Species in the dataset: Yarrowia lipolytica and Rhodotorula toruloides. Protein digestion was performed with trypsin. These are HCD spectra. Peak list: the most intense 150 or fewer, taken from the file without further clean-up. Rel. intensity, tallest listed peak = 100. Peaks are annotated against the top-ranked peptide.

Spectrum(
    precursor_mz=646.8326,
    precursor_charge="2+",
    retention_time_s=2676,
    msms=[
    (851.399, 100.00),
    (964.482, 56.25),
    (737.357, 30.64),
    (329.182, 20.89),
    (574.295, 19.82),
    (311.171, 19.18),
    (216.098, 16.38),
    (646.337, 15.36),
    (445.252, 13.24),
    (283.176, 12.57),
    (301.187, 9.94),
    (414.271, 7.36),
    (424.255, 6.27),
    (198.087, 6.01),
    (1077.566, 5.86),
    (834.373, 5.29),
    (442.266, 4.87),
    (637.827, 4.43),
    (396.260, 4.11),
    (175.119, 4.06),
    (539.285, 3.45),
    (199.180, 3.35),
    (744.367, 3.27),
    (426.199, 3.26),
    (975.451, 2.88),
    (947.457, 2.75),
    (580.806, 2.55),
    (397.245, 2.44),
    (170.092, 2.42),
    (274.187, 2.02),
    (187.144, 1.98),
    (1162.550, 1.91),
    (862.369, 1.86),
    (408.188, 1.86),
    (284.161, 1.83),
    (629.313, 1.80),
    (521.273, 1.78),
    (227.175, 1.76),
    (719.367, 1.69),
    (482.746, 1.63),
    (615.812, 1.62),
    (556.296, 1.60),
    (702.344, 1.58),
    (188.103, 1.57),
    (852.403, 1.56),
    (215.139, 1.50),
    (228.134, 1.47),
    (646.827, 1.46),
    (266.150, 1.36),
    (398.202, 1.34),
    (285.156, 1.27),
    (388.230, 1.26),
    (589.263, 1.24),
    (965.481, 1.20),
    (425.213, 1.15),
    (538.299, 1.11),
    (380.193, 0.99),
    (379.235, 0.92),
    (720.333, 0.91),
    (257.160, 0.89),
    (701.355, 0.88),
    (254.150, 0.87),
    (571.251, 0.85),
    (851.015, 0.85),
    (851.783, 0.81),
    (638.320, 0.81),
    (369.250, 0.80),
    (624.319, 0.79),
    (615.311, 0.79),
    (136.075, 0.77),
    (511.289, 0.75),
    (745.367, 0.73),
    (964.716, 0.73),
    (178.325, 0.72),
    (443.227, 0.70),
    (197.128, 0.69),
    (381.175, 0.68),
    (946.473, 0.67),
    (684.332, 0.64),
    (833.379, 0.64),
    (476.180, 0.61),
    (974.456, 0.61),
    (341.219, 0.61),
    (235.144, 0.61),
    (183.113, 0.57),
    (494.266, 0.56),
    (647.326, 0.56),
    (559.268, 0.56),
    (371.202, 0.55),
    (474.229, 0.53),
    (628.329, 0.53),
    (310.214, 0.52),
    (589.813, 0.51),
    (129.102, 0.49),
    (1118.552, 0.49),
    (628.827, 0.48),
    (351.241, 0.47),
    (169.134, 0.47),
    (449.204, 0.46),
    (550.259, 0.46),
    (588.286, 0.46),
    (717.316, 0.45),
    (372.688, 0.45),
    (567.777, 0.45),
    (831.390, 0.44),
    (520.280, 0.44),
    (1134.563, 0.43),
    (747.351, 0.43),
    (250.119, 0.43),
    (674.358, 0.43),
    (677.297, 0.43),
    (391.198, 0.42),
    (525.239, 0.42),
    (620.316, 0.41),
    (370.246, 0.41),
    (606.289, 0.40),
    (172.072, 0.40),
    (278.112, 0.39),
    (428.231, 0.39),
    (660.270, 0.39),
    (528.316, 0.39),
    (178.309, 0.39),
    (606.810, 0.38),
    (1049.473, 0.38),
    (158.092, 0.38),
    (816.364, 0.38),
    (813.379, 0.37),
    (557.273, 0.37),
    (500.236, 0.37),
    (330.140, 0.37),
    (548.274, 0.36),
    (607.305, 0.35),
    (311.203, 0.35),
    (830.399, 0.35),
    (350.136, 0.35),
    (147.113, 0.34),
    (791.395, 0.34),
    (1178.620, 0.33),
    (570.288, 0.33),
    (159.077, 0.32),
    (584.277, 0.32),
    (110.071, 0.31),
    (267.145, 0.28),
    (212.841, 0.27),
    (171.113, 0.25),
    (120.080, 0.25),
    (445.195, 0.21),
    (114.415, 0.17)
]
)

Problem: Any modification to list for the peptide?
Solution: None to report.

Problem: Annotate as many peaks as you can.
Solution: {"175.119": "y1 +R", "274.187": "y2 +V", "388.230": "y3 +N", "445.252": "y4 +G", "574.295": "y5 +E", "737.357": "y6 +Y", "851.399": "y7 +N", "426.199": "y7²⁺", "964.482": "y8 +I", "482.746": "y8²⁺", "1077.566": "y9 +L", "539.285": "y9²⁺", "1178.620": "y10 +T", "589.813": "y10²⁺", "216.098": "b3 +GGT", "329.182": "b4 +L", "442.266": "b5 +I", "719.367": "b7 +NY", "1118.552": "b11", "158.092": "y1-NH3", "257.160": "y2-NH3", "371.202": "y3-NH3", "720.333": "y6-NH3", "834.373": "y7-NH3", "946.473": "y8-H2O", "947.457": "y8-NH3", "474.229": "y8-NH3²⁺", "580.806": "y10-H2O²⁺", "198.087": "b3-H2O", "311.171": "b4-H2O", "424.255": "b5-H2O", "538.299": "b6-H2O", "701.355": "b7-H2O", "702.344": "b7-NH3", "830.399": "b8-H2O", "831.390": "b8-NH3", "188.103": "a3", "301.187": "a4", "414.271": "a5", "637.827": "p-H2O²⁺", "638.320": "p-NH3²⁺", "159.077": "int(GT)", "172.072": "int(GN)", "187.144": "int(TL-CO)", "197.128": "int(TL-H2O)", "199.180": "int(LI-CO)", "215.139": "int(TL)", "227.175": "int(LI)", "228.134": "int(IN)", "250.119": "int(NY-CO)", "278.112": "int(NY)", "341.219": "int(LIN)", "350.136": "int(YEG)", "391.198": "int(INY)", "136.075": "imm Y", "852.403": "y7 13C", "965.481": "y8 13C"}

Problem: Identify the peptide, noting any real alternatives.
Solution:
1. GGTLINYEGNVR [confident]